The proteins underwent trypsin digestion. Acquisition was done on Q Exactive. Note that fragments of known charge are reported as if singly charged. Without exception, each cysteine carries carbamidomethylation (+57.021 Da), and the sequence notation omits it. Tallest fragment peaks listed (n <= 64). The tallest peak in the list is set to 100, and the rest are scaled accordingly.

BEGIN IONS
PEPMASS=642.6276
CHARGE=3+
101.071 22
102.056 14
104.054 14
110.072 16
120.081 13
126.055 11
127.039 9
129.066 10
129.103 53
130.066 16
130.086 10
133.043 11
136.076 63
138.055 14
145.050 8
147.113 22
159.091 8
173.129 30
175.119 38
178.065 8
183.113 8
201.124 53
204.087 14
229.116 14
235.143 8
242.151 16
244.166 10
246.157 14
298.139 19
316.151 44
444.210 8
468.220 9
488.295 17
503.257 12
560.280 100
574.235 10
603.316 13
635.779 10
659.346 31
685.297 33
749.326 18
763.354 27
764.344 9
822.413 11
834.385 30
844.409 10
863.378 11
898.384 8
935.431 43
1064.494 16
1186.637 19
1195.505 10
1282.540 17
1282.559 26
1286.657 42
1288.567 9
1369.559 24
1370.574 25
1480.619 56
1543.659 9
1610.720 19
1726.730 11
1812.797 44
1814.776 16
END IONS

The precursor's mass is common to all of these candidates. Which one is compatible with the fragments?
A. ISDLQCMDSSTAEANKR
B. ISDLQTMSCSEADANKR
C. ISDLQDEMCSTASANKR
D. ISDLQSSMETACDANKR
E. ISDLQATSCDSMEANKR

Option D.

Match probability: 99%
Ion assignments: 1480.619 y13-NH3; 201.124 b2; 1812.797 y16; 316.151 b3; 935.431 y8; 175.119 y1; 685.297 y12++; 834.385 y7; 173.129 a2; 763.354 y6; 1282.559 y11; 1370.574 y12 13C; 1369.559 y12; 101.071 Imm-Q; 298.139 b3-H2O; 1610.720 y14; 749.326 y13++; 488.295 y4; 242.151 internal LQ; 1064.494 y9; 102.056 Imm-E; 104.054 Imm-M; 603.316 y5; 863.378 y15++; 133.043 Imm-C(cam); 1195.505 y10; 468.220 y8++; 898.384 y16-NH3++; 444.210 internal SDLQ; 183.113 b2-H2O